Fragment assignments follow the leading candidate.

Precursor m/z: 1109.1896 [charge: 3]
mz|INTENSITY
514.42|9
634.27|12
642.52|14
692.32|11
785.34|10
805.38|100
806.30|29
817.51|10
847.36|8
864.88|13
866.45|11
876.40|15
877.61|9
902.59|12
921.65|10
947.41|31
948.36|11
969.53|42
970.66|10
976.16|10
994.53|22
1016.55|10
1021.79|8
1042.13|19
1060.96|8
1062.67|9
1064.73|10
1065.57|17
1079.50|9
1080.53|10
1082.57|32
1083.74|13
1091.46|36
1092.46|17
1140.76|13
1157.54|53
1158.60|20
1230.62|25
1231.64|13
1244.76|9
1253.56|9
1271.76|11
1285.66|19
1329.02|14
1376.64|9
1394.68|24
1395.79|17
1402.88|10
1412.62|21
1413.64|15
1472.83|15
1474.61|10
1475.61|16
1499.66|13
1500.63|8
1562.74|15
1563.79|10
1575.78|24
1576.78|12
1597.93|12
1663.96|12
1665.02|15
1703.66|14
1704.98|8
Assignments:
- 805.38: y7
- 876.40: y8 +A
- 947.41: y9 +A
- 1157.54: y11 +PI
- 1285.66: y12 +Q
- 1576.78: y14 +QY
- 817.51: y15^2 +G
- 1042.13: y20^2
- 514.42: b5
- 785.34: b8 +GVD
- 1472.83: b15
- 866.45: b18-18^2
- 806.30: y7+i
- 948.36: y9+i
- 1158.60: y11+i
Call: SLQNAGVDPTFLSAAGYGQYQPIAANDSAENR
ID confidence: 90%
PTMs: none | Monoisotopic mass: 3324.5647 Da | Precursor mass error: -5.3 ppm | Share of listed intensity explained: 34% | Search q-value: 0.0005 | Protein: Chemotaxis protein MotB (MXAN_0855, Q1DE07) | Location: 223-254 | Taxon: Myxococcus xanthus

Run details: This one is from Myxococcus xanthus DK 1622. Sample conditions: strain: DK1622; material: colony cells from interaction zone; medium: CTT agar (1.5%); pairing: wild type with wild type (non-boundary); genotype: wild type. Proteolysis: trypsin. Instrument: LTQ Orbitrap Velos; fragmentation: CID. Fragment masses are of low resolution, good to about 0.5 m/z.